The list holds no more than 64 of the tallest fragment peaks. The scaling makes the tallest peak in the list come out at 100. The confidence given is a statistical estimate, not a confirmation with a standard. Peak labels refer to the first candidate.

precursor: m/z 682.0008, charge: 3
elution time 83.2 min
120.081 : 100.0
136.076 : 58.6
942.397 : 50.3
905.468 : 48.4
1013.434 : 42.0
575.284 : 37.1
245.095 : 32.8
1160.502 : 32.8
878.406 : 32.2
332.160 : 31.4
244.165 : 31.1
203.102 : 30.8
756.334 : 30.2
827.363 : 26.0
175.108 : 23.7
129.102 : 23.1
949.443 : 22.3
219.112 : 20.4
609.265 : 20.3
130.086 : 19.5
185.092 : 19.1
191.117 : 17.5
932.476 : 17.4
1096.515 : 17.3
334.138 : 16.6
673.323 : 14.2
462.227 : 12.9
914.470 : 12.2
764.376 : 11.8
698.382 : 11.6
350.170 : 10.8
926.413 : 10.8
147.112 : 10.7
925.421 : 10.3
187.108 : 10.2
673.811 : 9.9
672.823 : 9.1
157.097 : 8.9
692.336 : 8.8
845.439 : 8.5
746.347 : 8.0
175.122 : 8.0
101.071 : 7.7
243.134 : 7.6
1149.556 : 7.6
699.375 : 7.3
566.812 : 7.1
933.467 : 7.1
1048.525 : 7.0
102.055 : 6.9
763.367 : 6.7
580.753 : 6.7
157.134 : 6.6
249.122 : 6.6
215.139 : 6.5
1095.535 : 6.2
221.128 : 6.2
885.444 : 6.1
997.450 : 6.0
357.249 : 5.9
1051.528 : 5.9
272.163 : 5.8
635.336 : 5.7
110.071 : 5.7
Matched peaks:
101.071 immonium Q
102.055 immonium E
120.081 immonium F
129.102 y1-H2O
130.086 y1-NH3
136.076 immonium Y
147.112 y1
244.165 y2
357.249 y3
575.284 b10-NH3++
635.336 y5
673.811 y11++
698.382 b6
746.347 y6-H2O
764.376 y6
845.439 b7
878.406 y7
885.444 y8-CH4SO
914.470 b8-H2O
932.476 b8
949.443 y8
1095.535 b9
1149.556 b10-NH3
Candidate sequences: {"KALQEQFSYANEMM[Oxidation]IPK": "65%", "KALQEQFSYANEM[Oxidation]MIPK": "35%"}
Precursor neutral mass: 2042.981 Da
Apparently also in the isolation window: TTFADAFM[Oxidation]TADR, charge 2, m/z 681.80; its peaks: b2 203.102, b3 350.170, y4 462.227, y5 609.265, y6 756.334, y8 942.397, y9 1013.434, y10 1160.502

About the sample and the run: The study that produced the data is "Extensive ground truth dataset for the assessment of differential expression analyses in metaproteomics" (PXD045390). Proteins were subjected to digestion with trypsin. Instrument: Orbitrap Exploris 480 (fragmentation by HCD).